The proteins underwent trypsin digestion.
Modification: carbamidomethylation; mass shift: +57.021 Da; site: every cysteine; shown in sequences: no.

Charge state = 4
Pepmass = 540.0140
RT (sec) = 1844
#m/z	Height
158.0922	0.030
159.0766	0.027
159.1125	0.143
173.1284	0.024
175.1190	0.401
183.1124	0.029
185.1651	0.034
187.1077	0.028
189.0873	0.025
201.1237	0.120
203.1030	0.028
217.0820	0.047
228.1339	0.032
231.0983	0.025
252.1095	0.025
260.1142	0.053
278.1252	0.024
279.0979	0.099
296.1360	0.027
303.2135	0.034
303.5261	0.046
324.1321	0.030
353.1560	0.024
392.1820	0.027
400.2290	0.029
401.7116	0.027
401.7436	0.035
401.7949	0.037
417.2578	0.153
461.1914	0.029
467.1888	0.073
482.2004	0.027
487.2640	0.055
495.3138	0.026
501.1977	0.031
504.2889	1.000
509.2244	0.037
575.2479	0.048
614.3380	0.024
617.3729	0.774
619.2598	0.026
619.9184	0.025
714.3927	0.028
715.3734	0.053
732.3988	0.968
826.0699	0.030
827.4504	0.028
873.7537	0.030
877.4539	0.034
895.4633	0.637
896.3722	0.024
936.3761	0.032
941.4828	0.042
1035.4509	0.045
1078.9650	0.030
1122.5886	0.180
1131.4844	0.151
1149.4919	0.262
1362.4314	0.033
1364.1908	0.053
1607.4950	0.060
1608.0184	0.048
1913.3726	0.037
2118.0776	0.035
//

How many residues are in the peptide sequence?
Its length is 20 residues.

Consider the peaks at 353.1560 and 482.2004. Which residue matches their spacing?
Observed 129.0444, residue mass 129.0426, matched to glutamate (E).

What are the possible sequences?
{"GTHGEHTESVGGIYDLSNKR": "99%"}

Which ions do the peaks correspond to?
175.1190  y1
303.2135  y2
417.2578  y3
504.2889  y4
617.3729  y5
732.3988  y6
895.4633  y7
1122.5886  y10
159.0766  b2
296.1360  b3
353.1560  b4
482.2004  b5
619.2598  b6
936.3761  b9
1035.4509  b10
1149.4919  b12
575.2479  b12 2+
158.0922  y1-NH3
400.2290  y3-NH3
487.2640  y4-NH3
714.3927  y6-H2O
715.3734  y6-NH3
877.4539  y7-H2O
278.1252  b3-H2O
509.2244  b10-H2O 2+
1131.4844  b12-H2O
159.1125  int SV-CO
173.1284  int LS-CO
183.1124  int LS-H2O
187.1077  int SV
189.0873  int ES-CO
201.1237  int LS
203.1030  int TE-CO
217.0820  int ES
228.1339  int GGI
231.0983  int TE
279.0979  int YD
324.1321  int HGE
392.1820  int IYD
461.1914  int HGEH

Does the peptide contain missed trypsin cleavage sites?
Total missed: 1 (after K19).